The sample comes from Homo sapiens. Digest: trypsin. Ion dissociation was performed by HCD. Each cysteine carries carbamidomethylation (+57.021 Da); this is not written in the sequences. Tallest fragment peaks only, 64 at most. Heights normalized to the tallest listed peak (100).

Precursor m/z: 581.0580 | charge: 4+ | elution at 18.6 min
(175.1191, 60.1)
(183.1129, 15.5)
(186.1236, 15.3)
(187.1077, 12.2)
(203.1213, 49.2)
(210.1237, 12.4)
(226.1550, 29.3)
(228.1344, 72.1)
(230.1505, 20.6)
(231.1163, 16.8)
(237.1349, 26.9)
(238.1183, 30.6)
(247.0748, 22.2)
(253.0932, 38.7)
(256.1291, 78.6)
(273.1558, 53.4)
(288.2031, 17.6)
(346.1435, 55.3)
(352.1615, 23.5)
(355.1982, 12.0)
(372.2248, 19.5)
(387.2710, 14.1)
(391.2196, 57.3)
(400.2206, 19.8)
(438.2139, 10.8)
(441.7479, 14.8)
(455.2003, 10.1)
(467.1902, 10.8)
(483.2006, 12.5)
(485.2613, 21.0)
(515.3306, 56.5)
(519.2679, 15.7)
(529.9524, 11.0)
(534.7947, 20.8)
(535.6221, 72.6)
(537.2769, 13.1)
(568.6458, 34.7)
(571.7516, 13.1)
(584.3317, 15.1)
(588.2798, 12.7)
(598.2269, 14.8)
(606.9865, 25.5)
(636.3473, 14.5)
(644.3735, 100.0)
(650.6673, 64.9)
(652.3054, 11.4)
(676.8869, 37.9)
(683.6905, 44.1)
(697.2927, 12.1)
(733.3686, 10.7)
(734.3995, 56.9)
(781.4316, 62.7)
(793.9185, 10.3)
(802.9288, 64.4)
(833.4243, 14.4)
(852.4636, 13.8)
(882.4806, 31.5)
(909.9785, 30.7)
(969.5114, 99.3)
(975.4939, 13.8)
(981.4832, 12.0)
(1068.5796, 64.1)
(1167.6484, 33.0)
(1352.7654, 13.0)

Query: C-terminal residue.
Arginine, written R.

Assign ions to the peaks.
- y5, 644.3735
- y8, 969.5114
- b2-NH3, 256.1291
- y14(3+), 535.6221
- internal QV, 228.1344
- y17(3+), 650.6673
- y14(2+), 802.9288
- y9, 1068.5796
- y6, 781.4316
- y1, 175.1191
- y6(2+), 391.2196
- y13(2+), 734.3995
- y4, 515.3306
- internal VMD, 346.1435
- b2, 273.1558
- internal VM-CO, 203.1213
- y18(3+), 683.6905
- internal HD, 253.0932
- y12(2+), 676.8869
- y15(3+), 568.6458
- y10, 1167.6484
- y7, 882.4806
- y16(2+), 909.9785
- internal VH, 237.1349
- y16(3+), 606.9865
- internal DVH, 352.1615
- internal MD, 247.0748
- y8(2+), 485.2613
- y9(2+), 534.7947
- internal DGKV, 400.2206
- b3, 372.2248
- y2, 288.2031
- internal VM, 231.1163
- internal GK, 186.1236
- y10(2+), 584.3317
- y7(2+), 441.7479
- y3, 387.2710
- y17(2+), 975.4939
- y15(2+), 852.4636
- y12, 1352.7654
- internal MDVH, 483.2006
- internal VS, 187.1077
- b3-NH3, 355.1982
- internal DVHD, 467.1902
- y14-H2O(2+), 793.9185

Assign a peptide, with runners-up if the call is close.
[Carbamyl]-TKVMDVHDGKVVSTHEQVLR
Estimated probability: 98%

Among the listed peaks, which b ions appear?
b2 and b3.

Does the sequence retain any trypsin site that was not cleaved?
The sequence shows 2: after K2 and K10.